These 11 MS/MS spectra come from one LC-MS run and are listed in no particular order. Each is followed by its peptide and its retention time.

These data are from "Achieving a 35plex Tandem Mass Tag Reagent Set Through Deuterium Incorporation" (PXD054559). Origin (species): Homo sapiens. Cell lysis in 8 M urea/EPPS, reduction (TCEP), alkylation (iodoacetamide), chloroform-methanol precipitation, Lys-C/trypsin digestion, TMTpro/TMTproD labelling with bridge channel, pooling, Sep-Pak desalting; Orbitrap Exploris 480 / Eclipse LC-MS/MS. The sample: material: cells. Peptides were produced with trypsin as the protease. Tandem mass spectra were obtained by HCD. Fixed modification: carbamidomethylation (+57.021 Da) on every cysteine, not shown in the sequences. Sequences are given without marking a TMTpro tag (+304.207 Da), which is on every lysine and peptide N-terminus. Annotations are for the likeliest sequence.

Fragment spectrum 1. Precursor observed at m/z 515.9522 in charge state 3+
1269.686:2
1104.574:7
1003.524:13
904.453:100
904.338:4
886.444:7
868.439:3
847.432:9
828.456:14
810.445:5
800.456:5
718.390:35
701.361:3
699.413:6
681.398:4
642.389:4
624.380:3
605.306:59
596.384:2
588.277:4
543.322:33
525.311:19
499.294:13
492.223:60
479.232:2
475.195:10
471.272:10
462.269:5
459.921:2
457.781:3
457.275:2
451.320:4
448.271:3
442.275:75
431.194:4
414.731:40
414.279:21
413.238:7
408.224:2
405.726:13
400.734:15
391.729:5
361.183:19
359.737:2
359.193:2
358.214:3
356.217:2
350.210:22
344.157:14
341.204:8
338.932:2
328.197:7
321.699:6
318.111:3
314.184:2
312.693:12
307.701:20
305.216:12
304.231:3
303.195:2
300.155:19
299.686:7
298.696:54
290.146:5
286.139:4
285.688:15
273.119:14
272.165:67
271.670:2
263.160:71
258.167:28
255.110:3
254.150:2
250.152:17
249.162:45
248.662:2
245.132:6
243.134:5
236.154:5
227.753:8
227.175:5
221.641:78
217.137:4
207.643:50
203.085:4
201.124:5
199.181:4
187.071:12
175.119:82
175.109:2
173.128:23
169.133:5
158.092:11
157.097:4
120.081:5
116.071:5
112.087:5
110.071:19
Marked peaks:
y1+ +R	175.12
y2+ +D	290.15
y3+ +A	361.18
y4+ +M	492.22
y5+ +L	605.31
y6+ +L	718.39
y7+ +E	847.43
y8+ +G	904.45
y9+ +V	1003.52
y10+ +T	1104.57
b1+ +H	442.28
b1++	221.64
b2+ +T	543.32
b2++	272.17
b3+ +V	642.39
b3++	321.70
b4+ +G	699.41
b4++	350.21
b5+ +E	828.46
b5++	414.73
b6++ +L	471.27
y1-NH3+	158.09
y2-NH3+	273.12
y3-NH3+	344.16
y4-NH3+	475.20
y5-NH3+	588.28
y6-NH3+	701.36
y8-H2O+	886.44
b2-H2O+	525.31
b2-H2O++	263.16
b3-H2O+	624.38
b3-H2O++	312.69
b4-H2O+	681.40
b4-H2O++	341.20
b5-H2O+	810.45
b5-H2O++	405.73
b6-H2O++	462.27
a1+	414.28
a5+	800.46
int VG	157.10
int TV-CO	173.13
int GE	187.07
int LL-CO	199.18
int TV	201.12
int MA	203.09
int LM-CO	217.14
int LL	227.18
int EL	243.13
int LM	245.13
int VGE	286.14
int GEL	300.16
int MAD	318.11
int ELL	356.22
int LLM	358.21
int GELL	413.24
int LMAD	431.19
imm. H	110.07
imm. R-NH3	112.09
intact tag	305.22
Proposed sequence: HTVGELLMADR, probability 99%
tR = 41.1 min

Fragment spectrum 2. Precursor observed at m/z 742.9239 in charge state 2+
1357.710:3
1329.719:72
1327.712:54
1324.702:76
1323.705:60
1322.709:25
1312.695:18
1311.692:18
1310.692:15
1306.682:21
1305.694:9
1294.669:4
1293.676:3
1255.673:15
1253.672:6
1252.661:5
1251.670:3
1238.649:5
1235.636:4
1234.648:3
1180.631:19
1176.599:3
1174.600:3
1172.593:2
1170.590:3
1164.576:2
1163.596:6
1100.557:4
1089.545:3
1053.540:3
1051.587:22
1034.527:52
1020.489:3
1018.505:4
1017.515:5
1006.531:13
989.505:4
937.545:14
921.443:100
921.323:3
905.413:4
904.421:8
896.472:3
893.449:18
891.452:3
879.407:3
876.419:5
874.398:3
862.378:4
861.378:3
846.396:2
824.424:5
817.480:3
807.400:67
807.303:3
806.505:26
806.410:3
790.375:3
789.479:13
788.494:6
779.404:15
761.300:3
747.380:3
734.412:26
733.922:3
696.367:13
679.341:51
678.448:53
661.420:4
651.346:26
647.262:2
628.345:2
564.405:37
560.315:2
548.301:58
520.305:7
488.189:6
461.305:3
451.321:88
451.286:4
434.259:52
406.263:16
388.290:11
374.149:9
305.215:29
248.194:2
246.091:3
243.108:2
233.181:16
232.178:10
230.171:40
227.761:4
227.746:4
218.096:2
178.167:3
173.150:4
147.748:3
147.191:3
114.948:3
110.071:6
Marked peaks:
y1+ +K	451.32
y2+ +I	564.41
y3+ +N	678.45
y4+ +Q	806.51
y5+ +M	937.55
y6+ +N	1051.59
b1+ +E	434.26
b2+ +N	548.30
b3+ +M	679.34
b4+ +Q	807.40
b5+ +N	921.44
b6+ +I	1034.53
y3-NH3+	661.42
y4-H2O+	788.49
y4-NH3+	789.48
b4-NH3+	790.38
b5-NH3+	904.42
a1+	406.26
a2+	520.31
a3+	651.35
a4+	779.40
a5+	893.45
a6+	1006.53
parent-H2O++	733.92
parent-NH3++	734.41
int NM-CO	218.10
int QN	243.11
int NM	246.09
int NMQ	374.15
intact tag	305.22
Proposed sequence: ENMQNIK, probability 99%
tR = 25.4 min

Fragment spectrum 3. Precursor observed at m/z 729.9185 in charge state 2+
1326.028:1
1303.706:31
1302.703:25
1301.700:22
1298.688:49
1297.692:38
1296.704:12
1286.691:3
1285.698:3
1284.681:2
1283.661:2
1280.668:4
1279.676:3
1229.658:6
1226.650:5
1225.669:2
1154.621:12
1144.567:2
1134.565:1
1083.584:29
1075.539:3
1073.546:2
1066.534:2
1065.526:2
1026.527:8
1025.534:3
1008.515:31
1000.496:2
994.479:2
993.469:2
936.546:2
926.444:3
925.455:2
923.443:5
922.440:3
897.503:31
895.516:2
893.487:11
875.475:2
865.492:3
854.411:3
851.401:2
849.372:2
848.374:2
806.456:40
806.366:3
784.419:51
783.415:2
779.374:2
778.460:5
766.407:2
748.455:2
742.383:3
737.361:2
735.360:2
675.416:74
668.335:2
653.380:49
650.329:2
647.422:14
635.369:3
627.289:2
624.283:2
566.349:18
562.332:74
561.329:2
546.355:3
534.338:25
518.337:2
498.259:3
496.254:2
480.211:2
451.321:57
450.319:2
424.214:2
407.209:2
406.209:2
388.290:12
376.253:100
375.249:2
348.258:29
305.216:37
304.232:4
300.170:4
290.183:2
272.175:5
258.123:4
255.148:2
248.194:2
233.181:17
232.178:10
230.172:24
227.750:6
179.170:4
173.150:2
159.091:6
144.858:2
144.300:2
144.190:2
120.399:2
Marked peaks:
y1+ +K	451.32
y2+ +D	566.35
y3+ +S	653.38
y4+ +M	784.42
y5+ +L	897.50
y6+ +W	1083.58
b1+ +A	376.25
b2+ +W	562.33
b3+ +L	675.42
b4+ +M	806.46
b5+ +S	893.49
b6+ +D	1008.52
y3-H2O+	635.37
y4-H2O+	766.41
b5-H2O+	875.48
a1+	348.26
a2+	534.34
a3+	647.42
a4+	778.46
a5+	865.49
int WL-CO	272.18
int WL	300.17
imm. W	159.09
intact tag	305.22
Proposed sequence: AWLMSDK, probability 99%
tR = 55.6 min

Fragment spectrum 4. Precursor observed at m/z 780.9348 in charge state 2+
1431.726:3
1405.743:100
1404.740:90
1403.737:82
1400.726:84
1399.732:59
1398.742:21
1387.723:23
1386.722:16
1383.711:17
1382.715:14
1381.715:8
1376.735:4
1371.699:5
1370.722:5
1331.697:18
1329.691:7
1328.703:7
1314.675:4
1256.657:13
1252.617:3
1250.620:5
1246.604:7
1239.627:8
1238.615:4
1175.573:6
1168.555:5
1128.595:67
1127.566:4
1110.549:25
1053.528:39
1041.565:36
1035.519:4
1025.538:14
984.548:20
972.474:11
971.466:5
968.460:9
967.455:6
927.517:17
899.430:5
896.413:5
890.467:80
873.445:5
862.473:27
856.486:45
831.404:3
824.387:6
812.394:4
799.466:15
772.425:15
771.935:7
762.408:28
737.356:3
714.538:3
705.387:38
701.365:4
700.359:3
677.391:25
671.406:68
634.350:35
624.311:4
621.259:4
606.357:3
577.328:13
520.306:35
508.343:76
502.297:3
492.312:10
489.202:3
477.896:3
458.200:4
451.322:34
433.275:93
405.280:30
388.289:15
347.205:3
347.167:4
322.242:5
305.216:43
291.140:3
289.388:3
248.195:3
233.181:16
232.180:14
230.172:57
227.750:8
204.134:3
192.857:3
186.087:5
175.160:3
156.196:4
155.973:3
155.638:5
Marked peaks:
y1+ +K	451.32
y2+ +G	508.34
y3+ +Y	671.41
y4+ +Q	799.47
y5+ +G	856.49
y6+ +A	927.52
y7+ +G	984.55
y8+ +G	1041.57
y9+ +S	1128.60
b1+ +Q	433.28
b2+ +S	520.31
b3+ +G	577.33
b4+ +G	634.35
b5+ +A	705.39
b6+ +G	762.41
b7+ +Q	890.47
b8+ +Y	1053.53
b9+ +G	1110.55
b2-H2O+	502.30
b7-NH3+	873.45
b8-H2O+	1035.52
a1+	405.28
a2+	492.31
a4+	606.36
a5+	677.39
a7+	862.47
a8+	1025.54
parent-H2O++	771.94
parent-NH3++	772.43
int GQ	186.09
intact tag	305.22
Proposed sequence: QSGGAGQYGK, probability 99%
tR = 13.7 min

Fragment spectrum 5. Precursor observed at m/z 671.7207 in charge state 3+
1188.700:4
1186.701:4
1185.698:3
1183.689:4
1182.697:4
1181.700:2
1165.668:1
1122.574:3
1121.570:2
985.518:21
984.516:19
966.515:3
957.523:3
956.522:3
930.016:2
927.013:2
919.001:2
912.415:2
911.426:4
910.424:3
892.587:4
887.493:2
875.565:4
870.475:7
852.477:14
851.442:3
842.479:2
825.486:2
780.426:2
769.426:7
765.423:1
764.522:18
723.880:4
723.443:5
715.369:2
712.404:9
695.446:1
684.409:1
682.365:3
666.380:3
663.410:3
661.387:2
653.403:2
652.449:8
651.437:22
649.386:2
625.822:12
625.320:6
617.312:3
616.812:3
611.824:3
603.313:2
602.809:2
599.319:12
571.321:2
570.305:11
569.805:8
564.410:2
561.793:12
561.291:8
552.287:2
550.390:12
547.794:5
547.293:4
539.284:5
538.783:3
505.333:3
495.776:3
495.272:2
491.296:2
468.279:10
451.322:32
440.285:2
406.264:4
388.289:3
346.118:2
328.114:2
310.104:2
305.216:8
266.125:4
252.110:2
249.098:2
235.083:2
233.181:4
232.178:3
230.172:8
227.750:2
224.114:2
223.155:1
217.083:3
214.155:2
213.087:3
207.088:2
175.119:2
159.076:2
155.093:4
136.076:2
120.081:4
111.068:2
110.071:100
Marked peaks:
y1+ +K	451.32
y2+ +V	550.39
y3+ +T	651.44
y4+ +L	764.52
y5+ +Q	892.59
b1+ +Y	468.28
b2+ +M	599.32
b3+ +L	712.40
b4+ +G	769.43
b5+ +T	870.48
b6+ +N	984.52
b7+ +H	1121.57
b7++	561.29
b8++ +Q	625.32
b6-H2O+	966.52
b7-H2O++	552.29
b8-NH3++	616.81
b10-NH3++	723.88
a1+	440.29
a2+	571.32
a3+	684.41
a5+	842.48
a6+	956.52
int GT	159.08
int NH-CO	224.11
int NH	252.11
int HQ	266.13
imm. H	110.07
imm. Y	136.08
intact tag	305.22
b8-NH3++ isotope	617.31
b6+ isotope	985.52
b7+ isotope	1122.57
Proposed sequence: YMLGTNHQLTVK, probability 99%
tR = 47.8 min

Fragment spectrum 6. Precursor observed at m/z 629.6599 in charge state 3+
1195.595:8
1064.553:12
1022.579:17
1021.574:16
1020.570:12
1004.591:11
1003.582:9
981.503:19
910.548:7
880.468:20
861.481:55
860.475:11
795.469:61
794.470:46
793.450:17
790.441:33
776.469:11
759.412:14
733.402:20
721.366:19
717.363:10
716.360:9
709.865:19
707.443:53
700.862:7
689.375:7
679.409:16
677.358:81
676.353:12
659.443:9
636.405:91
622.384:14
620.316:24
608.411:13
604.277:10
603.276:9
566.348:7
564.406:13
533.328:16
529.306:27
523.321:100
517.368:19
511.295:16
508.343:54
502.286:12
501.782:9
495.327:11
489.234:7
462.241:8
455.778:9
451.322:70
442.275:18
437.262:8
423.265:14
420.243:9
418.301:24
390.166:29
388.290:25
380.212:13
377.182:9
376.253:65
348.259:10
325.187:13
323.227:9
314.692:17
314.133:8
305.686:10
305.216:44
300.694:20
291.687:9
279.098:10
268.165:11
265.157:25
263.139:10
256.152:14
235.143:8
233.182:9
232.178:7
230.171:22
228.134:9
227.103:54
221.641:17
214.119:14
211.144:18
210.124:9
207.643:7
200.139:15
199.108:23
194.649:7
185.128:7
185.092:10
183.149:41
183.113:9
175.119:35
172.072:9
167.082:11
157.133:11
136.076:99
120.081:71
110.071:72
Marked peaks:
y1+ +R	175.12
y3++ +ML	210.12
y5+ +SN	620.32
y6+ +L	733.40
y7+ +F	880.47
y8+ +T	981.50
b1+ +H	442.28
b1++	221.64
b2+ +S	529.31
b2++	265.16
b3++ +V	314.69
b4+ +M	759.41
b4++	380.21
y9-CH4SO+	1064.55
y10-CH4SO+	1195.60
b2-H2O+	511.30
b2-H2O++	256.15
b3-H2O++	305.69
imm. H	110.07
imm. F	120.08
intact tag	305.22
Proposed sequence: HSVMM(ox)TFLSNMLR, probability 99%
tR = 85.3 min

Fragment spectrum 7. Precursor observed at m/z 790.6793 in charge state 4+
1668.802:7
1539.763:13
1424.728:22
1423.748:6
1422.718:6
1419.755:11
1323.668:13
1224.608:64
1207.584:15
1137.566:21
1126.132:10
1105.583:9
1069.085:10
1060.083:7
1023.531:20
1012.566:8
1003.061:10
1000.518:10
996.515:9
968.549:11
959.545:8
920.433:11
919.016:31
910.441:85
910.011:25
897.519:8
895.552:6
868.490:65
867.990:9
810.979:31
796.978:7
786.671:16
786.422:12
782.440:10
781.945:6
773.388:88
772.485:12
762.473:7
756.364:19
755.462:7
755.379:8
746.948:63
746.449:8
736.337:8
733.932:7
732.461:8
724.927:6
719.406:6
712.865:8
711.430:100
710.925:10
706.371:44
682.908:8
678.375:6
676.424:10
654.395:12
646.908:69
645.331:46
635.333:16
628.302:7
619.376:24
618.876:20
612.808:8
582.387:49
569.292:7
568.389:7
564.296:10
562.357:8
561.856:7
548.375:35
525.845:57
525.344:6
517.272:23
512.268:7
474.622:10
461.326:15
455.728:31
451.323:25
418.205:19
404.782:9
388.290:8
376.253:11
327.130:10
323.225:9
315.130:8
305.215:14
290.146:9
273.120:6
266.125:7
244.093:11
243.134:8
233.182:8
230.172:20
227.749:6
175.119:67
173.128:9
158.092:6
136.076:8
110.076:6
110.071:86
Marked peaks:
y1+ +R	175.12
y2+ +D	290.15
y3+ +Q	418.21
y4+ +V	517.27
y5+ +Q	645.33
y6+ +Q	773.39
y7+ +H	910.44
y7++	455.73
y8+ +L	1023.53
y8++	512.27
y9+ +N	1137.57
y9++	569.29
y10+ +S	1224.61
y10++	612.81
y11+ +V	1323.67
y12+ +T	1424.73
y12++	712.87
y13+ +D	1539.76
b1+ +A	376.25
b2++ +K	404.78
b3++ +L	461.33
b4++ +E	525.85
b5++ +L	582.39
b6++ +E	646.91
b7++ +E	711.43
b8++ +A	746.95
b9++ +Q	810.98
b10++ +D	868.49
b11++ +T	919.02
b12++ +V	968.55
b14++ +SN	1069.09
y1-NH3+	158.09
y2-NH3+	273.12
y5-NH3+	628.30
y6-H2O+	755.38
y6-NH3+	756.36
y10-NH3+	1207.58
b11-H2O++	910.01
b12-H2O++	959.55
b13-H2O++	1003.06
b14-H2O++	1060.08
parent-NH3++++	786.42
int LE	243.13
int QD	244.09
int HQ	266.13
int AQD	315.13
imm. H	110.07
intact tag	305.22
parent-NH3++++ isotope	786.67
Proposed sequence: AKLELEEAQDTVSNLHQQVQDR, probability 99%
tR = 60.0 min

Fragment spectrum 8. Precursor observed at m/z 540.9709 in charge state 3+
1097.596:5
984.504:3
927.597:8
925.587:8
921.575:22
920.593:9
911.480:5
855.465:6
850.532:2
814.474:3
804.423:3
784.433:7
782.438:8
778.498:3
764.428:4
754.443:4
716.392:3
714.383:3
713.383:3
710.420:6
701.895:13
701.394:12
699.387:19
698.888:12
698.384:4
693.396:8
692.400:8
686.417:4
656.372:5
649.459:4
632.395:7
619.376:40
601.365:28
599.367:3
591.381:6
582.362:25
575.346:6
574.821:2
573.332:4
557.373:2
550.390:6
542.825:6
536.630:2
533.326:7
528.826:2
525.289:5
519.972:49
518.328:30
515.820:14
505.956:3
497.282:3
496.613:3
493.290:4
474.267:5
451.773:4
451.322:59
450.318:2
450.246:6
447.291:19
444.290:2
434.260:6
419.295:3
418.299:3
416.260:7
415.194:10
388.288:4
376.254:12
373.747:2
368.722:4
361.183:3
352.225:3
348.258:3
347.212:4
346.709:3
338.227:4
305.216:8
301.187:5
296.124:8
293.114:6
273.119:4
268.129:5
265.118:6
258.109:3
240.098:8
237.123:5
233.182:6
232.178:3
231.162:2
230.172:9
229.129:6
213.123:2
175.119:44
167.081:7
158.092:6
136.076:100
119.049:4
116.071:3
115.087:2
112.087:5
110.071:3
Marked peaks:
y1+ +K	451.32
y2+ +M	582.36
y3+ +Q	710.42
b1+ +A	376.25
b2+ +A	447.29
b3+ +A	518.33
b4+ +T	619.38
b5+ +Y	782.44
b6+ +E	911.48
y3-NH3+	693.40
b4-H2O+	601.37
b5-H2O+	764.43
a1+	348.26
a2+	419.30
a4+	591.38
a5+	754.44
imm. Y	136.08
intact tag	305.22
Proposed sequence: AAATYEQMK, probability 99%
tR = 28.5 min

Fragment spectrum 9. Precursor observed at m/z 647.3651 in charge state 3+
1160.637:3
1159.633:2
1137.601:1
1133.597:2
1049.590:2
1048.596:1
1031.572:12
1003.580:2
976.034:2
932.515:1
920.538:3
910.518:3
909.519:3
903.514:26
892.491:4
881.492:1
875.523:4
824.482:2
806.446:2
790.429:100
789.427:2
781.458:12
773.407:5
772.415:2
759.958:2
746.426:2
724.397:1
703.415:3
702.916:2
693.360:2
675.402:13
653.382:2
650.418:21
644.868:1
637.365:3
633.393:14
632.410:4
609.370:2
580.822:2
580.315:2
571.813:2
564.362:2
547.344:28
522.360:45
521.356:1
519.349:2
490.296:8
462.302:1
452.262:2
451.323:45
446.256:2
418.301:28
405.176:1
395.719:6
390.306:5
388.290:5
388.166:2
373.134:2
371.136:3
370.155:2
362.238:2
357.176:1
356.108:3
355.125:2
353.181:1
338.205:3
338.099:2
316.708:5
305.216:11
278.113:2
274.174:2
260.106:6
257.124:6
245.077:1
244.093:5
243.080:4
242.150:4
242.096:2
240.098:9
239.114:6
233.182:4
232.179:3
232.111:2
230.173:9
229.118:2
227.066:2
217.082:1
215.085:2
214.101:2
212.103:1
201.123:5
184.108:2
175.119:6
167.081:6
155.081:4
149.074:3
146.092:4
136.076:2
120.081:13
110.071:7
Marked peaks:
y1+ +K	451.32
y2+ +A	522.36
y3+ +Q	650.42
y4+ +M	781.46
y5+ +Q	909.52
b1+ +L	418.30
b2+ +E	547.34
b3+ +Q	675.40
b4+ +D	790.43
b5+ +L	903.51
b6+ +Q	1031.57
b7+ +Q	1159.63
y3-H2O+	632.41
y3-NH3+	633.39
y5-NH3+	892.49
b4-H2O+	772.42
b4-NH3+	773.41
a1+	390.31
a2+	519.35
a5+	875.52
a6+	1003.58
int DL-CO	201.12
int DL	229.12
int QM-CO	232.11
int LQ	242.15
int QD	244.09
int QQ	257.12
int QM	260.11
int EQD-H2O	355.13
int QDL	357.18
int EQD	373.13
int QQM	388.17
intact tag	305.22
y5+ isotope	910.52
Proposed sequence: LEQDLQQMQAK, probability 99%
tR = 55.8 min

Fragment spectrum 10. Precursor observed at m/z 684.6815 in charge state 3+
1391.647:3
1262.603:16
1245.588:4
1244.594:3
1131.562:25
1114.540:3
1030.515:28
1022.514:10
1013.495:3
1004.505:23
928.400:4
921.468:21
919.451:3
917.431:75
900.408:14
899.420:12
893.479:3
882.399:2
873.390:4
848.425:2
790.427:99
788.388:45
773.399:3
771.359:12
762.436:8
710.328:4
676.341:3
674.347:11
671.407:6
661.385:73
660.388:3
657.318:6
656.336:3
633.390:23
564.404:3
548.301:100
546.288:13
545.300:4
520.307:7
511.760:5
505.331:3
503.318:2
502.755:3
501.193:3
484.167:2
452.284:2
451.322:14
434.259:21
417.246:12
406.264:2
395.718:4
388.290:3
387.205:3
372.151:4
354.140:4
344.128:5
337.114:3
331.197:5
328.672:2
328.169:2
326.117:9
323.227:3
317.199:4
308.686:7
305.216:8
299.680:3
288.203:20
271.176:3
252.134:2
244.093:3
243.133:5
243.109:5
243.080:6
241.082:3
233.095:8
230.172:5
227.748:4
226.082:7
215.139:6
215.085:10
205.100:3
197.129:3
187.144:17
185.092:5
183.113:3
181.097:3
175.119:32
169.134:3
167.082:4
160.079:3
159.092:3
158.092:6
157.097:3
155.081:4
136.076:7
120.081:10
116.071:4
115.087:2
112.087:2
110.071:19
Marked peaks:
y1+ +R	175.12
y2+ +L	288.20
y3+ +E	417.25
y4+ +E	546.29
y5+ +Q	674.35
y6+ +N	788.39
y7+ +E	917.43
y8+ +I	1030.52
y9+ +T	1131.56
y10+ +M	1262.60
y11+ +E	1391.65
b1+ +E	434.26
b2+ +N	548.30
b3+ +I	661.39
b4+ +E	790.43
b5+ +M	921.47
b6+ +T	1022.51
y1-NH3+	158.09
y2-NH3+	271.18
y5-H2O+	656.34
y5-NH3+	657.32
y5-H2O++	328.67
y6-NH3+	771.36
y7-H2O+	899.42
y7-NH3+	900.41
y8-NH3+	1013.50
y9-NH3+	1114.54
y10-H2O+	1244.59
y10-NH3+	1245.59
b4-NH3+	773.40
b6-H2O+	1004.51
a1+	406.26
a2+	520.31
a3+	633.39
a4+	762.44
int TI-CO	187.14
int TI-H2O	197.13
int MT-CO	205.10
int MT-H2O	215.09
int TI	215.14
int EN-H2O	226.08
int MT	233.10
int NQ	243.11
int IE	243.13
int EN	244.09
int ENQ-H2O	354.14
int ENQ	372.15
int ENQE	501.19
imm. R-NH3	112.09
intact tag	305.22
Proposed sequence: ENIEMTIENQEELR, probability 99%
tR = 53.3 min

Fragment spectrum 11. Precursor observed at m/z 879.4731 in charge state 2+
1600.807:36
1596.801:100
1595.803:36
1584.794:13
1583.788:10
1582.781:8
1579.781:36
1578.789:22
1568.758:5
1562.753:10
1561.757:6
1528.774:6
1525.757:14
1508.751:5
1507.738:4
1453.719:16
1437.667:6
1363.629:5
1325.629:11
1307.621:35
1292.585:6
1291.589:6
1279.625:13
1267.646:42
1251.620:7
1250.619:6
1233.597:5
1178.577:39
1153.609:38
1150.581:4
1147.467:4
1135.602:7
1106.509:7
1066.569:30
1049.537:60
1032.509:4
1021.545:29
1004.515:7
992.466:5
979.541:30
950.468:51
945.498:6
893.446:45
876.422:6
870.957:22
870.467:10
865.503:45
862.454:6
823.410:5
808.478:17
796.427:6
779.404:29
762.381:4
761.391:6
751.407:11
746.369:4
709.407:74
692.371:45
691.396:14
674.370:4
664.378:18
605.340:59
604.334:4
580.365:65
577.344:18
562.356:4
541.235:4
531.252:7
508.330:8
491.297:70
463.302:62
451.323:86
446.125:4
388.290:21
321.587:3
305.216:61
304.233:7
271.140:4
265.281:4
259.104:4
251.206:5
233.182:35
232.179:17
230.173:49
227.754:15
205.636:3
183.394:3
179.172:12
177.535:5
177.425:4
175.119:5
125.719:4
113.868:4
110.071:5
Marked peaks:
y1+ +K	451.32
y2+ +E	580.37
y3+ +E	709.41
y4+ +V	808.48
y5+ +G	865.50
y6+ +N	979.54
y7+ +S	1066.57
y8+ +S	1153.61
y9+ +N	1267.65
b1+ +W	491.30
b2+ +N	605.34
b3+ +S	692.37
b4+ +S	779.40
b5+ +N	893.45
b6+ +G	950.47
b7+ +V	1049.54
b8+ +E	1178.58
b9+ +E	1307.62
y2-H2O+	562.36
y3-H2O+	691.40
y8-H2O+	1135.60
y9-NH3+	1250.62
b4-H2O+	761.39
b4-NH3+	762.38
b5-NH3+	876.42
b7-NH3+	1032.51
a1+	463.30
a2+	577.34
a3+	664.38
a4+	751.41
a7+	1021.55
a8+	1150.58
a9+	1279.63
parent-H2O++	870.47
parent-NH3++	870.96
int SNG	259.10
int NGV	271.14
intact tag	305.22
y9-NH3+ isotope	1251.62
Proposed sequence: WNSSNGVEEK, probability 99%
tR = 28.1 min